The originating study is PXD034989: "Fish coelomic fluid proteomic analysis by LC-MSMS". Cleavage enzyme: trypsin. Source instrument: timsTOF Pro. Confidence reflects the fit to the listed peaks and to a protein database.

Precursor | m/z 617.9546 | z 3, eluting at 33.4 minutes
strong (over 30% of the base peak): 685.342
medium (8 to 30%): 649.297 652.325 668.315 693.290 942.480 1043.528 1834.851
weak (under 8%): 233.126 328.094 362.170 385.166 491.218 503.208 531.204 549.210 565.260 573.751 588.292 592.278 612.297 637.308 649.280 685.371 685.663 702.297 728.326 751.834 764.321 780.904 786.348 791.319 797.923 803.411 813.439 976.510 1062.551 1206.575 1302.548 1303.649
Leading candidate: QC[Carbamidomethyl]M[Oxidation]LPYTEKPGVC[Carbamidomethyl]PR (firm)
Modifications: carbamidomethylation on C2, oxidation on M3 and carbamidomethylation on C13
Precursor error: -3.1 ppm
Intensity explained: 54%
Neutral mass: 1850.842 Da
Stretches of unproven order: Q1-L4, P5-Y6, G11-R15
Fragment assignments: {"y5": 588.292, "y6": 685.342, "y7": 813.439, "y8": 942.480, "y9": 1043.528, "y11": 1303.649, "y11++": 652.325, "b4": 549.210, "y6-NH3": 668.315, "b4-H2O": 531.204, "b6-H2O": 791.319, "internal PYT": 362.170}